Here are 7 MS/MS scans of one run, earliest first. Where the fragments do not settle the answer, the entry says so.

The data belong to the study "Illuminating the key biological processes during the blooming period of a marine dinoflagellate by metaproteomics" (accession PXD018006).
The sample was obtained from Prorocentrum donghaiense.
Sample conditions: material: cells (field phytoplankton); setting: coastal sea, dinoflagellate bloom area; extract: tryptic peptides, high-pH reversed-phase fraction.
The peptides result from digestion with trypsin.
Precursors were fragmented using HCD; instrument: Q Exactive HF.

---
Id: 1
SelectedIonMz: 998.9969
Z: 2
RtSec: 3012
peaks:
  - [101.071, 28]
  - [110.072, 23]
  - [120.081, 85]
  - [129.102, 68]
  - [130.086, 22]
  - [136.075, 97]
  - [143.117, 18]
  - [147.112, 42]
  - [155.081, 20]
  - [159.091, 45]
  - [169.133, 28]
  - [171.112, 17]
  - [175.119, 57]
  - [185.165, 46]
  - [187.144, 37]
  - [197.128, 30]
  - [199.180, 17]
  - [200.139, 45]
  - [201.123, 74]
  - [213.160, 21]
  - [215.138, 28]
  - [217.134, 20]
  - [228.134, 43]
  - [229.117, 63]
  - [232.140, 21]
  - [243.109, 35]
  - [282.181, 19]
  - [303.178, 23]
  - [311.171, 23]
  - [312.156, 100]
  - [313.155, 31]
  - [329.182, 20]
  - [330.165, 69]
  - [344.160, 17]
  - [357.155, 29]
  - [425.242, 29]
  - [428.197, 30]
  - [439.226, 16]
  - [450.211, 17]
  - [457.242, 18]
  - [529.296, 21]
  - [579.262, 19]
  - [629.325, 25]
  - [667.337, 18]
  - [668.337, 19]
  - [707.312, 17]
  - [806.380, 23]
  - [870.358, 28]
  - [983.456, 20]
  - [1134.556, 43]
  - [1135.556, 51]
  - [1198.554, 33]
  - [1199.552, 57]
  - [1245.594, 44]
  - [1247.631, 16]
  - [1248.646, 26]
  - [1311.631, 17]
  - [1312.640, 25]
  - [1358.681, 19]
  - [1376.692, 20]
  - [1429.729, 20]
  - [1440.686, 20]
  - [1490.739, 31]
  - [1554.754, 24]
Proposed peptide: DITINGAISQLYQEM[Oxidation]AGR selected as M+1, probability 99%
Marked peaks: 101.071 is Q immonium, 136.075 is Y immonium, 175.119 is y1, 201.123 is a2, 229.117 is b2, 232.140 is y2, 243.109 is internal NGA, 303.178 is y3, 311.171 is internal TIN-H2O, 312.156 is b3-H2O, 329.182 is internal TIN, 330.165 is b3, 425.242 is b4-H2O, 450.211 is y4, 579.262 is y5, 667.337 is b7-H2O, 668.337 is b7-H2O isotope, 707.312 is y6, 806.380 is y7-CH4SO, 983.456 is y8, 1134.556 is y10-CH4SO, 1135.556 is y10-CH4SO isotope, 1198.554 is y10, 1199.552 is y10 isotope, 1247.631 is y11-CH4SO, 1311.631 is y11, 1312.640 is y11 isotope

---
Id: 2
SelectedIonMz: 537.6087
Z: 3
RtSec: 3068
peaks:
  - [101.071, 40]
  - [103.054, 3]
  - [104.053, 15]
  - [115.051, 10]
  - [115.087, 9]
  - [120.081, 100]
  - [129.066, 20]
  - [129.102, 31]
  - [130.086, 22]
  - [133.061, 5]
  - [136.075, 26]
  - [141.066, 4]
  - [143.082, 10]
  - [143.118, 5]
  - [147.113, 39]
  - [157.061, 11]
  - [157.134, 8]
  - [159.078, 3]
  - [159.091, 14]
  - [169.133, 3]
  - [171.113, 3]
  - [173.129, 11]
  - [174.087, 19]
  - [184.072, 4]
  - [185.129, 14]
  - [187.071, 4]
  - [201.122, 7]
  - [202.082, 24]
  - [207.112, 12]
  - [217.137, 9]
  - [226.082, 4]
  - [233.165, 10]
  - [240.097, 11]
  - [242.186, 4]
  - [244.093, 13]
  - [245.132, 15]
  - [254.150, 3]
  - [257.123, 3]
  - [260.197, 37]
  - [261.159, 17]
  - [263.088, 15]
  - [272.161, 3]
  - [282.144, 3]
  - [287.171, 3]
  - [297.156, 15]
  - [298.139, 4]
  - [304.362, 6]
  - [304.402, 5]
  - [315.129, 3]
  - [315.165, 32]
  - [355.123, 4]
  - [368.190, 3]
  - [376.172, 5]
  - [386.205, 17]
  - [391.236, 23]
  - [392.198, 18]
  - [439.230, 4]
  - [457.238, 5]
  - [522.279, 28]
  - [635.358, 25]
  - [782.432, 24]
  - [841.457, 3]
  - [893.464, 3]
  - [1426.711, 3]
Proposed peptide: NSLAADQQFLMMLK selected as M+1, probability 99%
Marked peaks: 101.071 is Q immonium, 104.053 is M immonium, 115.087 is internal AA-CO, 120.081 is F immonium, 129.102 is y1-H2O, 130.086 is y1-NH3, 143.082 is internal AA, 147.113 is y1, 157.134 is internal LA-CO, 159.078 is internal AD-CO, 173.129 is internal SL-CO, 174.087 is a2, 184.072 is b2-H2O, 185.129 is internal LA, 187.071 is internal AD, 201.122 is internal SL, 202.082 is b2, 217.137 is internal LM-CO, 233.165 is internal FL-CO, 242.186 is y2-H2O, 244.093 is internal DQ, 245.132 is internal LM, 254.150 is internal SLA-H2O, 257.123 is internal QQ, 260.197 is y2, 261.159 is internal FL, 263.088 is internal MM, 272.161 is internal SLA, 287.171 is a3, 297.156 is b3-H2O, 298.139 is b3-NH3, 315.129 is internal ADQ, 315.165 is b3, 368.190 is b4-H2O, 376.172 is internal LMM, 386.205 is b4, 391.236 is y3, 392.198 is internal FLM, 439.230 is b5-H2O, 457.238 is b5, 522.279 is y4, 635.358 is y5, 782.432 is y6, 893.464 is y7-NH3

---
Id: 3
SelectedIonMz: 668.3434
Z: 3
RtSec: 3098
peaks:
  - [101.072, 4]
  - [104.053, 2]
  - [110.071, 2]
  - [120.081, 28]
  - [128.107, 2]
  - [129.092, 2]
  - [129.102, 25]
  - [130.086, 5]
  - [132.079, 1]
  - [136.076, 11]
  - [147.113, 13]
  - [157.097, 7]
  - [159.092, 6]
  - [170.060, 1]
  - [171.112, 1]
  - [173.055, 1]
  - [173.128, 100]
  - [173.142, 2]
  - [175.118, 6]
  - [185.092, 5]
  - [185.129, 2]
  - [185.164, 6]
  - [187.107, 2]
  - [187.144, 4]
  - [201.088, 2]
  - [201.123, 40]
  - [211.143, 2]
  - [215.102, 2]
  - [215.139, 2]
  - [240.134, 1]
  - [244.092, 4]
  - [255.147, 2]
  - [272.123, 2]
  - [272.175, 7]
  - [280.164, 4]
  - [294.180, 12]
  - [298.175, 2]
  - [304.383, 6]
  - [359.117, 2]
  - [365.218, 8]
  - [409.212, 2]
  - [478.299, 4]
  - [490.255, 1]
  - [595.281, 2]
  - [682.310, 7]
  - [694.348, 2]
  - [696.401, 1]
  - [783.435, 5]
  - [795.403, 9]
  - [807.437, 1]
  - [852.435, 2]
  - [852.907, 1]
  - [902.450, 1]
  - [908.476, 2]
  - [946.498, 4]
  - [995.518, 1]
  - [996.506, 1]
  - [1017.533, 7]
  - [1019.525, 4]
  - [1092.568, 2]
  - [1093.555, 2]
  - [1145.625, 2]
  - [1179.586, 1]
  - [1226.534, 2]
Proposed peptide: SLVN[Deamidated]GADAEKAYSAFLAFK, probability 90%
Precursor mass error: +1.8 ppm
Marked peaks: 120.081 is F immonium, 129.102 is y1-H2O, 130.086 is y1-NH3, 136.076 is Y immonium, 147.113 is y1, 173.055 is internal N[Deamidated]G, 173.128 is a2, 185.129 is internal LA, 187.107 is internal VN[Deamidated]-CO, 201.088 is internal AE, 201.123 is b2, 215.102 is internal VN[Deamidated], 244.092 is internal N[Deamidated]GA, 272.123 is internal VN[Deamidated]G, 294.180 is y2, 359.117 is internal N[Deamidated]GAD, 365.218 is y3, 478.299 is y4, 696.401 is y6, 783.435 is y7, 946.498 is y8, 1017.533 is y9, 1145.625 is y10

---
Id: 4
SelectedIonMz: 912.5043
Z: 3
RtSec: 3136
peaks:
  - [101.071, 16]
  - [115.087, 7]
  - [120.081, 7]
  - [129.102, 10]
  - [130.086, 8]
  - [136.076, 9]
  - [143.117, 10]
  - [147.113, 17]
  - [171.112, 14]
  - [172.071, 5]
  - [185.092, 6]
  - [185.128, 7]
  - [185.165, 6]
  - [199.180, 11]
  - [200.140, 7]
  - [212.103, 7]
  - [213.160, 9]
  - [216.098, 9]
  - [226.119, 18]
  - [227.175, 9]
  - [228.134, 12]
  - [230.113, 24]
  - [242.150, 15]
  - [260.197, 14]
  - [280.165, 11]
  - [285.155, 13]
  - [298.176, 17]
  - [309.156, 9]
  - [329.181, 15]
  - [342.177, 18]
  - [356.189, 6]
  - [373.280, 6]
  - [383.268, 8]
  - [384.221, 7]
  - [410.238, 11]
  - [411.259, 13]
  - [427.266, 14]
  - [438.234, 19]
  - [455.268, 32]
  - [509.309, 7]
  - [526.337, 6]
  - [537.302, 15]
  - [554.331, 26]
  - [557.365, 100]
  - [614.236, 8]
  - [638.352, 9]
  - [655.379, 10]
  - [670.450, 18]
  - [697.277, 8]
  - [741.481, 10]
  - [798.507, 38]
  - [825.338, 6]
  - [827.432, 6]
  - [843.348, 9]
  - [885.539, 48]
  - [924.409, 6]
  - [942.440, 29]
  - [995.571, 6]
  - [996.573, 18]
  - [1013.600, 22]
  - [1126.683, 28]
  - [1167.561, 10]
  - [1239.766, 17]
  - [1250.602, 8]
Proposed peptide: AVGNIVTGDDPQTQVILQSGALPSLLK selected as M+1, probability 98%
Marked peaks: 101.071 is Q immonium, 129.102 is y1-H2O, 130.086 is y1-NH3, 143.117 is a2, 147.113 is y1, 171.112 is b2, 172.071 is internal GN, 185.092 is internal PS, 185.128 is internal AL, 185.165 is internal IV-CO, 199.180 is internal IL-CO, 200.140 is a3, 212.103 is internal QT-H2O, 213.160 is internal IV, 216.098 is internal QS, 226.119 is internal PQ, 227.175 is internal IL, 228.134 is b3, 230.113 is internal QT, 242.150 is internal LQ, 260.197 is y2, 280.165 is internal LPS-H2O, 285.155 is internal GNI, 298.176 is internal LPS, 329.181 is internal TQV, 342.177 is b4, 373.280 is y3, 384.221 is internal VGNI, 411.259 is internal LPSL, 438.234 is b5-NH3, 526.337 is a6, 537.302 is b6-NH3, 554.331 is b6, 557.365 is y5, 638.352 is b7-NH3, 655.379 is b7, 670.450 is y6, 741.481 is y7, 798.507 is y8, 827.432 is b9, 885.539 is y9, 996.573 is y10-NH3, 1013.600 is y10, 1126.683 is y11, 1167.561 is b12, 1239.766 is y12, 1250.602 is b13-H2O

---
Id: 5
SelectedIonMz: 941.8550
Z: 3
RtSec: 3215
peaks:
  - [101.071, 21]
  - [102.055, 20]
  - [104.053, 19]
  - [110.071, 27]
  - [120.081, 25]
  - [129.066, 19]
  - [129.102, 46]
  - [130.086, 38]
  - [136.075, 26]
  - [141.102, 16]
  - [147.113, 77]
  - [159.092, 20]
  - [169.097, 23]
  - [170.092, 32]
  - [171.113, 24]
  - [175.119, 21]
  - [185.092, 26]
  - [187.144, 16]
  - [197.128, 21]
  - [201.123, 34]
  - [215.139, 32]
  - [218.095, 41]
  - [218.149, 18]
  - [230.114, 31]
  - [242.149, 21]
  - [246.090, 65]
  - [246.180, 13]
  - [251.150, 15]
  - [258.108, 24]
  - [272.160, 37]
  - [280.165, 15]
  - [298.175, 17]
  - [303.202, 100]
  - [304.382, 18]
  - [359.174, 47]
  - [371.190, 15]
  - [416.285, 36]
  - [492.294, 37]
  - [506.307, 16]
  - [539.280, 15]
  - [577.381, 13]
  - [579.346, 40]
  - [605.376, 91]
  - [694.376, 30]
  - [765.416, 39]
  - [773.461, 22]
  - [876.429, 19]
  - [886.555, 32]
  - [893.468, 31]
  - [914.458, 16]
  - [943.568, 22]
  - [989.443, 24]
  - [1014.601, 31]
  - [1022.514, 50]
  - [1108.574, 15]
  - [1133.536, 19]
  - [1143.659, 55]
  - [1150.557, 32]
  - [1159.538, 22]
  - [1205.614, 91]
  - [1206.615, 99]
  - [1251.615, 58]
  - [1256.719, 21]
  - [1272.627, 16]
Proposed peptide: VAALHLPALGAELTTLTKEQADYIGVK selected as M+1, probability 90%
Marked peaks: 101.071 is Q immonium, 102.055 is E immonium, 110.071 is H immonium, 129.066 is internal GA, 129.102 is y1-H2O, 130.086 is y1-NH3, 136.075 is Y immonium, 141.102 is internal PA-CO, 147.113 is y1, 169.097 is internal PA, 171.113 is b2, 187.144 is internal LT-CO, 197.128 is internal LT-H2O, 215.139 is internal LT, 230.114 is internal EQ-CO, 242.149 is b3, 246.180 is y2, 251.150 is internal LH, 258.108 is internal EQ, 303.202 is y3, 371.190 is internal LGAE, 416.285 is y4, 492.294 is b5, 539.280 is internal PALGAE, 577.381 is a6, 579.346 is y5, 605.376 is b6, 694.376 is y6, 765.416 is y7, 773.461 is b8, 886.555 is b9, 893.468 is y8, 943.568 is b10, 1014.601 is b11, 1022.514 is y9, 1143.659 is b12, 1256.719 is b13

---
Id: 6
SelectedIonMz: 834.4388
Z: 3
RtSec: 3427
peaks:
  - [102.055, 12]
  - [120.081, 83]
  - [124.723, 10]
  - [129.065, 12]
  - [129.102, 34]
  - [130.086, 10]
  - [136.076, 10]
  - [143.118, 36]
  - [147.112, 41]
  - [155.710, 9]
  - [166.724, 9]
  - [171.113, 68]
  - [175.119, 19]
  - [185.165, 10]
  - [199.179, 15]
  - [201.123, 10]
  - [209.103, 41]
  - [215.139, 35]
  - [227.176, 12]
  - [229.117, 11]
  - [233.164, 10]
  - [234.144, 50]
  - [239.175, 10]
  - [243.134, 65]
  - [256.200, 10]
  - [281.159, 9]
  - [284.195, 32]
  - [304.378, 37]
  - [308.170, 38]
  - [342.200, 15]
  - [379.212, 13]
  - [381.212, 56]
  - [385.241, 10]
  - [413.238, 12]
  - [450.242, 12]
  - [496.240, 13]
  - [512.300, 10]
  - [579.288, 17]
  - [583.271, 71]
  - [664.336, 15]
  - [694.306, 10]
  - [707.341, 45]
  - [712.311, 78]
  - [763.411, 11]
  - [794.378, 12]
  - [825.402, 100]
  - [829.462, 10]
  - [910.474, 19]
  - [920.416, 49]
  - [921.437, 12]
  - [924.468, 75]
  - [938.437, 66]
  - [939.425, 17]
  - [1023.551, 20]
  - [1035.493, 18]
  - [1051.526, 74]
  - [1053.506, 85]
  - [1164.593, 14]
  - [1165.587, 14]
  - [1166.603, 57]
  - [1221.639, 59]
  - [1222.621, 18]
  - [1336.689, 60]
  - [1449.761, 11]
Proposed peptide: AHVAAEGAGSSIIGLLEVIESDFSK selected as M+1, probability 99%
Marked peaks: 102.055 is E immonium, 120.081 is F immonium, 129.065 is internal GA, 129.102 is y1-H2O, 130.086 is y1-NH3, 143.118 is internal VA-CO, 147.112 is y1, 171.113 is internal VA, 199.179 is internal II-CO, 201.123 is internal SI, 209.103 is b2, 215.139 is internal LE-CO, 227.176 is internal II, 229.117 is internal EV, 234.144 is y2, 243.134 is internal LE, 284.195 is internal IIG, 308.170 is b3, 342.200 is internal LEV, 379.212 is b4, 381.212 is y3, 413.238 is internal GLLE, 450.242 is b5, 496.240 is y4, 579.288 is b6, 583.271 is y5, 694.306 is y6-H2O, 707.341 is b8, 712.311 is y6, 825.402 is y7, 829.462 is b18-H2O++, 920.416 is b11-H2O, 924.468 is y8, 938.437 is b11, 1035.493 is y9-H2O, 1051.526 is b12, 1053.506 is y9, 1164.593 is b13, 1165.587 is b13 isotope, 1166.603 is y10, 1221.639 is b14, 1336.689 is y12, 1449.761 is y13

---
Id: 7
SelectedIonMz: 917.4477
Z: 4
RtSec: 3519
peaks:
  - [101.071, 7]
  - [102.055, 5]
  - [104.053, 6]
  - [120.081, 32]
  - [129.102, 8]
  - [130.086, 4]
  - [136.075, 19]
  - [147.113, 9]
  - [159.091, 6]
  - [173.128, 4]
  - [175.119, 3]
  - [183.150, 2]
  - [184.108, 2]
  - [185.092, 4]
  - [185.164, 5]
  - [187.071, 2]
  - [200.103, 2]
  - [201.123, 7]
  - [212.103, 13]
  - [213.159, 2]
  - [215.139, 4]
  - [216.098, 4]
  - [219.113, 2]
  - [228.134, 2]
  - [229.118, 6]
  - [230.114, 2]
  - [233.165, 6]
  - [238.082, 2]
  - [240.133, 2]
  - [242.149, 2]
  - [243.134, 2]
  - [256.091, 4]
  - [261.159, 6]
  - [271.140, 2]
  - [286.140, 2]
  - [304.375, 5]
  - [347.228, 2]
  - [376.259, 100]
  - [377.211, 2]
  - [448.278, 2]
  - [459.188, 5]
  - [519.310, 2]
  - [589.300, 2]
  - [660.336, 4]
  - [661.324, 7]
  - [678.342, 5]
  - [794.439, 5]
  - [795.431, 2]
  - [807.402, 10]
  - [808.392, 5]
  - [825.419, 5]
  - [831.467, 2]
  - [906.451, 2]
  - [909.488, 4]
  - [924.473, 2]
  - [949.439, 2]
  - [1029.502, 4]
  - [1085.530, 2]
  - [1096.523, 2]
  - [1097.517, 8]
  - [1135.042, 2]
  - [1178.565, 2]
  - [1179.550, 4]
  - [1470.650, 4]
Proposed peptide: QTYTIAFVEGSLSPN[Deamidated]PITFKEEDGMDFQATTVK selected as M+1, probability 70%; QTYTIAFVEGSLSPNPITFKEEDGMDFQATTVK selected as M+2, probability 10%; QTYTIAFVEGSLSPNPLTFKEEDGMDFQATTVK selected as M+2, probability 10%
Marked peaks (best match): 101.071 is a1, 102.055 is E immonium, 104.053 is M immonium, 120.081 is F immonium, 129.102 is y1-H2O, 130.086 is y1-NH3, 136.075 is Y immonium, 147.113 is y1, 173.128 is internal SL-CO, 185.092 is internal SP, 187.071 is internal EG, 200.103 is internal QA, 201.123 is internal SL, 212.103 is b2-H2O, 215.139 is internal TI, 219.113 is internal AF, 229.118 is internal VE, 230.114 is b2, 286.140 is internal VEG, 347.228 is y3, 448.278 is y4, 519.310 is y5, 589.300 is b5-H2O, 660.336 is b6-H2O, 661.324 is b6-NH3, 678.342 is b6, 794.439 is y7, 807.402 is b7-H2O, 808.392 is b7-NH3, 825.419 is b7, 924.473 is b8, 1097.517 is y10, 1135.042 is y20++, 1178.565 is y21++, 1179.550 is b11-H2O, 1470.650 is y13